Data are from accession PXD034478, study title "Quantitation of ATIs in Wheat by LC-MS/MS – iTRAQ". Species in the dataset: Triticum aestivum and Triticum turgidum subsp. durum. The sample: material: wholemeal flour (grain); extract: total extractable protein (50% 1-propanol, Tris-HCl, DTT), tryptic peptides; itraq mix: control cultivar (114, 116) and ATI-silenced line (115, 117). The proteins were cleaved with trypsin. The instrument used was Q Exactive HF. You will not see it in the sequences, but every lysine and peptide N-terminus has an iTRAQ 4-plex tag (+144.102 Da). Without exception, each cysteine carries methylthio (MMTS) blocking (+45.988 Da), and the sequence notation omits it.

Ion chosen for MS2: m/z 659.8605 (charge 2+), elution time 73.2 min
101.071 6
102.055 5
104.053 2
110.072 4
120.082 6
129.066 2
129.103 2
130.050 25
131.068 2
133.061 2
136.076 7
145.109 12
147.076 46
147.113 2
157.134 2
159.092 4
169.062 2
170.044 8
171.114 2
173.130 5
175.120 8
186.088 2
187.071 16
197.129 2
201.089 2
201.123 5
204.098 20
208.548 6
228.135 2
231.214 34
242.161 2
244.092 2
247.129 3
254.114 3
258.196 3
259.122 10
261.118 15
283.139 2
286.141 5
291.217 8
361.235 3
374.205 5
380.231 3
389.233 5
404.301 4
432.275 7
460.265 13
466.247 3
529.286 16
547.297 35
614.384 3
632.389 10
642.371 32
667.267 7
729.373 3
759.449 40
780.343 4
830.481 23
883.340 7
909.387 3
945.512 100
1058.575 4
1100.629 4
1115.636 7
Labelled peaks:
147.076  y1
204.098  y2
261.118  y3
374.205  y4
242.161  b1
389.233  b2
460.265  b3
547.297  b4
759.449  b6
830.481  b7
945.512  b8
129.066  y1-H2O
130.050  y1-NH3
186.088  y2-H2O
187.071  y2-NH3
244.092  y3-NH3
529.286  b4-H2O
642.371  b5-H2O
361.235  a2
432.275  a3
171.114  int(VA)
201.123  int(SI)
228.135  int(IGG)
101.071  immonium Q
120.082  immonium F
145.109  intact tag
Proposed sequence: PFASIVADIGGQ [0.99]
Formula: C57[13C]3H95N14[15N]O18
Calculated mass: 1317.7051 Da
Precursor mass error: +1.1 ppm
Bond coverage: 10 of 11